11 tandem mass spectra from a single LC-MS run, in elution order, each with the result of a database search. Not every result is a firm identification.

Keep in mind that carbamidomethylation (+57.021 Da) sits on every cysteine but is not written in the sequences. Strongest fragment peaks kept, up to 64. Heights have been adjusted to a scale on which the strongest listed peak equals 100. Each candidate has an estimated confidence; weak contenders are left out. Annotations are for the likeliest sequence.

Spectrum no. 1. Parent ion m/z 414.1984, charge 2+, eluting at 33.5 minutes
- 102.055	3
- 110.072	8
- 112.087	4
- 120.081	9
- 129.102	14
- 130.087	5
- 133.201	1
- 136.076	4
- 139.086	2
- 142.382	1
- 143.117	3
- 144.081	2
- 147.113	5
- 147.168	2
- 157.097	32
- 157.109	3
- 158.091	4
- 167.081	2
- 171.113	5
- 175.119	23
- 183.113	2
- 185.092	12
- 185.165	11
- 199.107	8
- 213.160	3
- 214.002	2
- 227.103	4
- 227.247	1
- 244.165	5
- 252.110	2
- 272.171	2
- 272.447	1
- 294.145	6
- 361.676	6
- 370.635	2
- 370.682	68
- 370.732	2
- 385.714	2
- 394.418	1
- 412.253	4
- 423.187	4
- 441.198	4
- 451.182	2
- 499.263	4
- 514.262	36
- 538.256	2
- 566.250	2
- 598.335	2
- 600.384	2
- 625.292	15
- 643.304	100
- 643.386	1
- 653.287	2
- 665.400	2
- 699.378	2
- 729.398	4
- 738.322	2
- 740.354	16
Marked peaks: 643.304: y5, 370.682: y6 2+, 514.262: y4, 157.097: a2, 175.119: y1, 740.354: y6, 625.292: y5-H2O, 185.092: b2, 199.107: int. PE-CO, 361.676: y6-H2O 2+, 227.103: int. PE, 112.087: Imm-R-NH3, 158.091: y1-NH3, 157.109: y1-H2O, 102.055: Imm-E, 566.250: int. PED[Dehydrated]LE, 167.081: b2-H2O
Sequences that fit: {"SPED[Dehydrated]LER": "70%", "SPEDLE[Dehydrated]R": "15%"}
Localization is not certain.
Measured neutral mass: 826.382 Da

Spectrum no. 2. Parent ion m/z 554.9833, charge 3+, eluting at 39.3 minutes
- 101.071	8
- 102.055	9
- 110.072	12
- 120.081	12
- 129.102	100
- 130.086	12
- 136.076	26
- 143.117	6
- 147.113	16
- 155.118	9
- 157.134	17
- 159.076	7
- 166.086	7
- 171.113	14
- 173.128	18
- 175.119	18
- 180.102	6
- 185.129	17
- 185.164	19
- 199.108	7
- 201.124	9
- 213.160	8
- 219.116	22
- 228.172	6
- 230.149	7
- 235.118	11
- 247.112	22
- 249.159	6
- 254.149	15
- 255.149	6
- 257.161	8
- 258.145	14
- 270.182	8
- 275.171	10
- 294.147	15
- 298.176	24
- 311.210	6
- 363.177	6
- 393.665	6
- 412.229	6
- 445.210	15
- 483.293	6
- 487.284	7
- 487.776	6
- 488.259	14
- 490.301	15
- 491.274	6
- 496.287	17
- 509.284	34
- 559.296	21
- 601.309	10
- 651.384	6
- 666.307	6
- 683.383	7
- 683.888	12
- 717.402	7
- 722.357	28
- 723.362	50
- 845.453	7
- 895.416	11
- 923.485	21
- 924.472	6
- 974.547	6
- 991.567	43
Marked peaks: 129.102: y1-H2O, 991.567: y9, 509.284: y4, 298.176: b3, 496.287: y9 2+, 147.113: y1, 445.210: b4, 258.145: y2-NH3, 171.113: a2, 110.072: Imm-H, 130.086: y1-NH3, 275.171: y2, 270.182: a3, 101.071: Imm-Q, 257.161: y2-H2O, 487.284: y9-H2O 2+, 683.383: y12 2+, 199.108: b2, 487.776: y9-NH3 2+, 974.547: y9-NH3, 412.229: y3, 255.149: y4 2+, 363.177: int. PHQ, 651.384: y12-CH4SO 2+, 483.293: int. PGSIK, 491.274: y4-H2O
Sequences that fit: {"[Formyl]-GLVM[Oxidation]VKPGSIKPHQK": "85%", "something else": "15%"}
Error: -0.4 ppm; Matched intensity: 44%; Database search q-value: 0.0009; Measured neutral mass: 1661.928 Da

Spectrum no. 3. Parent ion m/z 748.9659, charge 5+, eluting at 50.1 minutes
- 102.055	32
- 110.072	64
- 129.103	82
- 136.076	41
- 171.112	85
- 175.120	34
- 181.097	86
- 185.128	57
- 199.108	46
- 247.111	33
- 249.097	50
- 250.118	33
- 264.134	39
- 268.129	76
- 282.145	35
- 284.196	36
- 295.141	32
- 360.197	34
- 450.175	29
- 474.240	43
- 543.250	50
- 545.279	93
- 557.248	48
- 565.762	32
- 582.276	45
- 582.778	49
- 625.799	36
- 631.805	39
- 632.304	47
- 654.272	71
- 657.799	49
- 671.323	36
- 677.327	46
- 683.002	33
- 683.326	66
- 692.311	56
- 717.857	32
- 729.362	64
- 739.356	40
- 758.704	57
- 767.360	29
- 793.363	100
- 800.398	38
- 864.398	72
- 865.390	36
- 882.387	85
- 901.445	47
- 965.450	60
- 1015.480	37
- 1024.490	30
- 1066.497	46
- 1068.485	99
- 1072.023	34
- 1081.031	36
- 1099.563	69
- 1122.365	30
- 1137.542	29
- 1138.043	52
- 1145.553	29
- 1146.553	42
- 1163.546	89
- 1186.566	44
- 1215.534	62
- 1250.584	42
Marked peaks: 793.363: y7, 545.279: y5, 1163.546: y11, 864.398: y8, 729.362: y7-CH4SO, 110.072: Imm-H, 965.450: y9, 692.311: y6, 1138.043: b22-NH3 2+, 249.097: b2-NH3, 582.778: y11 2+ iso1, 557.248: b11-NH3 2+, 901.445: y9-CH4SO, 1066.497: y10, 582.276: y11 2+, 1186.566: b23-NH3 2+, 474.240: y4, 1250.584: y12, 1146.553: b22 2+, 800.398: y8-CH4SO, 1081.031: b21-NH3 2+, 625.799: y12 2+, 175.120: y1, 360.197: y3, 565.762: b11 2+, 1024.490: b20-NH3 2+, 1137.542: b22-H2O 2+, 450.175: b4-NH3, 1145.553: y11-H2O
Sequences that fit: {"QHSNPGHAGPFPVVSVHNTTINPTSPTTATM[Oxidation]ANANR picked at isotope +1": "85%", "something else": "15%"}
Matched intensity: 45%; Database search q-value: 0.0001; Measured neutral mass: 3739.793 Da (M+1 peak)

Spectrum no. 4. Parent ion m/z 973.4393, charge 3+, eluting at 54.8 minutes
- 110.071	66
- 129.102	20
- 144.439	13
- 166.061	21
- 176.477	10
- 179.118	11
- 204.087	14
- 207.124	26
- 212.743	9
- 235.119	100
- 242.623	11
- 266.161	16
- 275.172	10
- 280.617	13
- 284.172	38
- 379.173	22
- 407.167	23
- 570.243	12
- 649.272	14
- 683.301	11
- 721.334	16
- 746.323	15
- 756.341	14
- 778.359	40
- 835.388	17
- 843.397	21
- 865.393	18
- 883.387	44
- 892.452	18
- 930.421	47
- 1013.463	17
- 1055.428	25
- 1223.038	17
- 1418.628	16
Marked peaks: 110.071: Imm-H, 930.421: y8, 284.172: y2, 1055.428: b9, 407.167: b4, 379.173: a4, 843.397: y7, 129.102: y1-H2O, 1013.463: y9-CH4SO, 1418.628: y12, 266.161: y2-H2O, 746.323: int. PHYSFN, 204.087: b4 2+
Sequences that fit: {"GDPHYSFNHPFSINNLM[Oxidation]SSSEQQHK picked at isotope +1": "90%"}
Matched intensity: 43%; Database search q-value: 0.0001; Measured neutral mass: 2917.296 Da (M+1 peak)

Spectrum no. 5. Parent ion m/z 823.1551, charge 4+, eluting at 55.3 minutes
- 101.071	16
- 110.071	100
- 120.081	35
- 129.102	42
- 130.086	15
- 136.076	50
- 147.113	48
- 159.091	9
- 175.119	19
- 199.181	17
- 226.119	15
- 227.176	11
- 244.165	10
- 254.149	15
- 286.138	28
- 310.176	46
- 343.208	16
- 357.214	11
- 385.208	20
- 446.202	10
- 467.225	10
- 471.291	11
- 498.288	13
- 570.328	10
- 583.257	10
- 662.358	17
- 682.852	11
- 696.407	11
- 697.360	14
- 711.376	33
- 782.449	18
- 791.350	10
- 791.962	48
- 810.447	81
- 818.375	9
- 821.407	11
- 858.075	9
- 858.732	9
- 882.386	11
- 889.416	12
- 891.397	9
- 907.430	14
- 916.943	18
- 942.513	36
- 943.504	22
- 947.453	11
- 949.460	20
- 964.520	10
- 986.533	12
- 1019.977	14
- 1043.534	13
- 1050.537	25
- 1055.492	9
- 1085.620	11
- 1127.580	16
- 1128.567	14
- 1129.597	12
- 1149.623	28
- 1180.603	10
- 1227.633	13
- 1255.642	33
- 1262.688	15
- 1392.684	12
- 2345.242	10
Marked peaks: 110.071: Imm-H, 810.447: b8, 136.076: Imm-Y, 147.113: y1, 310.176: y2, 129.102: y1-H2O, 942.513: y7, 120.081: Imm-F, 711.376: b7, 1255.642: b12, 782.449: a8, 101.071: Imm-Q, 343.208: b3, 1127.580: b11, 226.119: int. PQ, 254.149: int. VPG, 130.086: y1-NH3, 907.430: y24 3+, 1392.684: b13, 1180.603: y9, 964.520: b10, 446.202: int. PGYQ, 570.328: y4, 858.075: b24 3+
Sequences that fit: {"VSRPEAAVPGYQHPSEAM[Oxidation]NAHTPQFFIYK picked at isotope +1": "75%", "VSRPEAAVPGYQHPSEAM[Oxidation]N[Deamidated]AHTPQFFIYK": "25%"}
The extra dalton could be deamidation or an isotope peak.
Measured neutral mass: 3288.591 Da (M+1 peak)

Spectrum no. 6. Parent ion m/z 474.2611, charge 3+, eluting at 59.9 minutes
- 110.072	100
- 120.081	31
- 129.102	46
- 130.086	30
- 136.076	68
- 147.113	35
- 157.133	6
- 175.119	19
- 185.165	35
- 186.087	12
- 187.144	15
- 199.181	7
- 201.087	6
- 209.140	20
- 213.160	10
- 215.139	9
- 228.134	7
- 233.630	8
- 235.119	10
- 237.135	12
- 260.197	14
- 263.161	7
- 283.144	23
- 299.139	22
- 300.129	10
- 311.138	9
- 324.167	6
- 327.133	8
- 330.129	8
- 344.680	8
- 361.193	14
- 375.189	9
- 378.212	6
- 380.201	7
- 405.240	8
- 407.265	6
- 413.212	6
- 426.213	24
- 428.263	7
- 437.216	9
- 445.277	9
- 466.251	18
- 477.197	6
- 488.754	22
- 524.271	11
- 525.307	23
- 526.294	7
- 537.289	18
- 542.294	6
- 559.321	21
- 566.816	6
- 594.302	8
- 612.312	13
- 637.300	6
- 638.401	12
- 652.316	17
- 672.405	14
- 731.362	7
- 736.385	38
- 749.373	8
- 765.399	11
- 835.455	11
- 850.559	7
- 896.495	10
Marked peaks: 110.072: Imm-H, 129.102: y1-H2O, 147.113: y1, 120.081: Imm-F, 130.086: y1-NH3, 426.213: b3, 488.754: b8 2+, 559.321: y5, 672.405: y6, 260.197: y2, 612.312: b5, 524.271: b9 2+, 896.495: y8, 300.129: int. NAN, 445.277: y4, 375.189: b6 2+, 405.240: y7 2+, 594.302: b5-H2O, 749.373: b6, 731.362: b6-H2O, 566.816: y10 2+, 324.167: int. HVS, 378.212: y10 3+, 542.294: y5-NH3, 413.212: int. LNAN
Sequences that fit: {"[Formyl]-FIHVSHLNANIK": "80%", "something else": "20%"}
Measured neutral mass: 1419.761 Da

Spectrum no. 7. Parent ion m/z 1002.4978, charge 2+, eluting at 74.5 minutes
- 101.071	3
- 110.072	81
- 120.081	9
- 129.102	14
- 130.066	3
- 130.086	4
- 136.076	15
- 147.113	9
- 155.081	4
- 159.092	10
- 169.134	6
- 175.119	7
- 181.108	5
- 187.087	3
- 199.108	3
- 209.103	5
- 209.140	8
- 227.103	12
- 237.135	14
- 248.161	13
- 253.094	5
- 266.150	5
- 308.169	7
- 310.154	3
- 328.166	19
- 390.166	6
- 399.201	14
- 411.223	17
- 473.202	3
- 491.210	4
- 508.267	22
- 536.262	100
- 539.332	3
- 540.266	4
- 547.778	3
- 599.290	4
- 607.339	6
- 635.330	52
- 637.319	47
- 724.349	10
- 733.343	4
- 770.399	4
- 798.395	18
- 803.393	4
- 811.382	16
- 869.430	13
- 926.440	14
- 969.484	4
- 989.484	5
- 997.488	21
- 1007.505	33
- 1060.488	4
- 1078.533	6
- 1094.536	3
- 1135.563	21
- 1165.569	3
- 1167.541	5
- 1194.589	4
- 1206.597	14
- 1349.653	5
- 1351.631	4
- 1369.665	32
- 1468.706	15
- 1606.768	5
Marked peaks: 536.262: b4, 110.072: Imm-H, 635.330: b5, 637.319: y5, 1007.505: y9, 1369.665: y13, 508.267: a4, 1135.563: y11, 997.488: b9, 328.166: b2, 798.395: b6, 411.223: y3, 811.382: y7, 136.076: Imm-Y, 237.135: int. HV, 399.201: b3, 1206.597: y12, 129.102: y1-H2O, 248.161: y2, 869.430: b7, 227.103: int. PE, 724.349: y6, 159.092: Imm-W, 147.113: y1, 209.140: int. HV-CO, 308.169: int. AHV, 390.166: int. PEY, 1078.533: y10, 209.103: int. AH, 1349.653: b13-H2O, 989.484: y9-H2O, 181.108: int. AH-CO, 130.086: y1-NH3, 803.393: y15 2+, 491.210: int. PEYT, 540.266: y4, 770.399: a6, 310.154: b2-H2O, 1094.536: b10, 547.778: b10 2+, 199.108: int. PE-CO
Sequences that fit: {"[Formyl]-LWAHVYAGAPVSSPEYTK": "90%"}
Error: +1.1 ppm; Matched intensity: 85%; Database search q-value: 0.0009; Measured neutral mass: 2002.981 Da

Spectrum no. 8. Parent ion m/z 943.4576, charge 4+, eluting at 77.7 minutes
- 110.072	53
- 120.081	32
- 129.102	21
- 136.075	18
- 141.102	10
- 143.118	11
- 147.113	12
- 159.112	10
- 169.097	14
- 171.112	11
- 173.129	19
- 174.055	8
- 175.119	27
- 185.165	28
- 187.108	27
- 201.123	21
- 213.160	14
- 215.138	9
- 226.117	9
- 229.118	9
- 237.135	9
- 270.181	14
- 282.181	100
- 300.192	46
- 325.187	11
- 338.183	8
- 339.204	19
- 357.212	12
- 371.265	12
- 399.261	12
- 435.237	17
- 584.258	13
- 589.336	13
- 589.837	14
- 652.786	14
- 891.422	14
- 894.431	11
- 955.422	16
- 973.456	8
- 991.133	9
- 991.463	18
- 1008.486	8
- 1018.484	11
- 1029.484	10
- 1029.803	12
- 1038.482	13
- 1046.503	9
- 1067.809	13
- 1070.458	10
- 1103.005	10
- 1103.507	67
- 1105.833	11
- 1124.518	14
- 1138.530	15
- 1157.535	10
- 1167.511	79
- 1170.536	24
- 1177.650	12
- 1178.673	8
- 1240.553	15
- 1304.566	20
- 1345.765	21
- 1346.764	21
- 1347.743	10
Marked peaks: 282.181: b3-H2O, 1167.511: y10, 1103.507: y10-CH4SO, 110.072: Imm-H, 300.192: b3, 120.081: Imm-F, 185.165: int. IV-CO, 175.119: y1, 187.108: b2, 1170.536: y21 2+, 201.123: int. SI, 1304.566: y11, 173.129: int. SI-CO, 991.463: y27 3+ iso1, 435.237: y3, 955.422: y8, 1138.530: y21-CH4SO 2+, 169.097: b2-H2O, 270.181: int. IVG, 652.786: y11 2+, 213.160: int. IV, 1124.518: y31 3+, 1067.809: y29 3+, 584.258: y10 2+, 357.212: int. SIVG, 371.265: a4, 399.261: b4, 171.112: int. GL, 143.118: int. GL-CO, 1029.484: y28 3+, 1070.458: y9, 1157.535: y32 3+, 159.112: a2, 237.135: int. VH, 991.133: y27 3+, 229.118: int. LD, 338.183: int. TVH, 973.456: y18 2+
Sequences that fit: {"VSIVGLDDSGFLQVHQEGGEVVTVHPDGNSFDM[Oxidation]LR picked at isotope +1": "85%", "something else": "15%"}
Matched intensity: 72%; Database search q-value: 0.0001; Measured neutral mass: 3769.801 Da (M+1 peak)

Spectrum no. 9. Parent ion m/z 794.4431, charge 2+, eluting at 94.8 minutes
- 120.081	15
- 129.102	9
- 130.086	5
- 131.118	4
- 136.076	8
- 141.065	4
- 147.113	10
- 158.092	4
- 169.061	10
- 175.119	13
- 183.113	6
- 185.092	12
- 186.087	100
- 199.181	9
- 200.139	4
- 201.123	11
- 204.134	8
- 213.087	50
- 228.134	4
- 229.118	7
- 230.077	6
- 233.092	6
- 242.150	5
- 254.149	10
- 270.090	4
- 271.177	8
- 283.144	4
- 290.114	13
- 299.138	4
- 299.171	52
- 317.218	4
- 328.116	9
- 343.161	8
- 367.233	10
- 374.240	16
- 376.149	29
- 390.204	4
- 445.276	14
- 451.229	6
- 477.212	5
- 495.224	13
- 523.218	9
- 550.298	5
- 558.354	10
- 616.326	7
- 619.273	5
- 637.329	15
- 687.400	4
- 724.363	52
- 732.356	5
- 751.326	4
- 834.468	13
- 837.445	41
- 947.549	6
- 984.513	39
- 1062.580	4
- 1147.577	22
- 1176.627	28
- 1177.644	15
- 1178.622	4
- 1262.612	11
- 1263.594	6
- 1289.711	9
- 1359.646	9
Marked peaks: 186.087: b2, 299.171: b3, 1176.627: y11, 374.240: y4, 120.081: Imm-F, 445.276: y5, 834.468: y8, 169.061: b2-NH3, 558.354: y6, 147.113: y1, 129.102: y1-H2O, 1289.711: y12, 204.134: y2, 343.161: int. INN[Deamidated], 271.177: a3, 947.549: y9, 130.086: y1-NH3, 242.150: int. LAG, 317.218: y3, 687.400: y7, 1062.580: y10, 390.204: int. IFE, 228.134: int. GLG, 158.092: a2
Sequences that fit: {"ANLINN[Deamidated]IFELAGLGK": "95%"}
Error: +3.0 ppm; Matched intensity: 41%; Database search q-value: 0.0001; Measured neutral mass: 1586.872 Da

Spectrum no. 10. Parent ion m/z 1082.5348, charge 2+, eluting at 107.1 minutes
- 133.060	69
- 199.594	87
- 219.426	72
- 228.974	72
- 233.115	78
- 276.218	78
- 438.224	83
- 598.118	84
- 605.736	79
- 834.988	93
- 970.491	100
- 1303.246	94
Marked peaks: none
Sequences that fit: no confident match
Measured neutral mass: 2163.055 Da

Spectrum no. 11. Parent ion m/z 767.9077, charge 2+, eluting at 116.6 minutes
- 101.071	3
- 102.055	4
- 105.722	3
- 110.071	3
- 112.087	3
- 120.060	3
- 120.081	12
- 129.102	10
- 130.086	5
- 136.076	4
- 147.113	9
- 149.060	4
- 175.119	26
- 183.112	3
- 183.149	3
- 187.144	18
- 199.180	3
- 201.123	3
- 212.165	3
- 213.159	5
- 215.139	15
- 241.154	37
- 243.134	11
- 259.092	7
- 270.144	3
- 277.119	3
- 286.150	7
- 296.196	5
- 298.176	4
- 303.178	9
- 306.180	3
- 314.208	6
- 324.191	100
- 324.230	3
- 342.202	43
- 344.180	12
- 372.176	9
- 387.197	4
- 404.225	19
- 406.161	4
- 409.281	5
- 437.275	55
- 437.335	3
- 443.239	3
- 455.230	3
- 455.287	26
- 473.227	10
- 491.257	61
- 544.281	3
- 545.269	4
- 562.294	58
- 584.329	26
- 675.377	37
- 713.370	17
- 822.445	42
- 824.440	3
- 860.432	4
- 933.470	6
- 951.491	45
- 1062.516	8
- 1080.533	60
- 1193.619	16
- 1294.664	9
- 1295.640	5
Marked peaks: 324.191: b3-H2O, 491.257: y4, 1080.533: y9, 562.294: y5, 437.275: b4-H2O, 951.491: y8, 342.202: b3, 822.445: y7, 675.377: y6, 241.154: b2, 455.287: b4, 584.329: b5, 175.119: y1, 404.225: y3, 187.144: int. TL-CO, 713.370: b6, 1193.619: y10, 215.139: int. TL, 120.081: Imm-F, 344.180: int. TLE, 243.134: int. LE, 473.227: int. TLEE, 372.176: int. LEE, 1294.664: y11, 303.178: y2, 1062.516: y9-H2O, 259.092: int. EE, 286.150: y2-NH3, 314.208: a3, 213.159: a2, 387.197: y3-NH3, 860.432: b7, 545.269: y5-NH3, 406.161: int. EEF, 102.055: Imm-E, 101.071: Imm-Q, 201.123: int. VT, 544.281: y5-H2O, 183.112: int. VT-H2O, 277.119: int. EF, 112.087: Imm-R-NH3
Sequences that fit: {"[Formyl]-LVTLEEFLASTQR": "90%"}
Error: -2.0 ppm; Matched intensity: 90%; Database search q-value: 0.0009; Measured neutral mass: 1533.801 Da

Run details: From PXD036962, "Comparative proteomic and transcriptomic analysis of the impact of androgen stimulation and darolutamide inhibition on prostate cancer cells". Species: Homo sapiens. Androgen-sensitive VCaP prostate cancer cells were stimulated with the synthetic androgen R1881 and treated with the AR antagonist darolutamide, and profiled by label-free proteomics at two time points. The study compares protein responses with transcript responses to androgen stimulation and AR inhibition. Sample details: strain: VCaP; material: prostate cancer cell line. Proteolysis: trypsin. Which instrument and fragmentation? Q Exactive Plus and HCD.